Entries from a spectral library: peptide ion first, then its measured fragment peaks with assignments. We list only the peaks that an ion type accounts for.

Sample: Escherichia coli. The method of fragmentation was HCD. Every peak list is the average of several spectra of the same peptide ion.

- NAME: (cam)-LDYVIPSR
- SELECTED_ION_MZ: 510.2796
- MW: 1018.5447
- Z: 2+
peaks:
> 72.082 / 9 imm V
> 86.098 / 26 imm L/I
> 136.077 / 14 imm Y
> 143.119 / 100 a1
> 175.120 / 8 y1
> 258.147 / 10 a2
> 286.142 / 32 b2
> 342.181 / 8 y3-NH3
> 359.206 / 21 y3
> 449.207 / 7 b3
> 472.292 / 17 y4
> 571.361 / 18 y5
> 734.425 / 31 y6
> 849.453 / 19 y7
$$$$
Confidence in the match: confident

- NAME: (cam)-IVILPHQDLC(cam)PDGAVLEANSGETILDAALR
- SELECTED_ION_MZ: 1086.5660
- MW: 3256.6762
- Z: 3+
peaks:
> 242.188 / 100 a2
> 243.136 / 15 LE internal
> 270.111 / 29 PDG internal
> 288.206 / 17 y2
> 341.148 / 31 PDGA internal
> 359.242 / 17 y3
> 383.269 / 71 b3
> 430.282 / 58 y4
> 496.353 / 16 b4
> 545.307 / 30 y5
> 658.395 / 40 y6
> 771.479 / 19 y7
> 872.526 / 34 y8
> 973.557 / 8 b8
> 1058.595 / 52 y10
> 1145.618 / 40 y11
> 1242.630 / 18 y12-NH3
> 1246.664 / 73 b10
> 1259.655 / 49 y12
> 1330.703 / 43 y13
> 1442.720 / 12 y14-NH3
> 1459.745 / 41 y14
> 1572.835 / 30 y15
> 1586.807 / 19 b14
> 1685.868 / 16 b15
> 1799.958 / 9 y18
$$$$
Confidence in the match: confident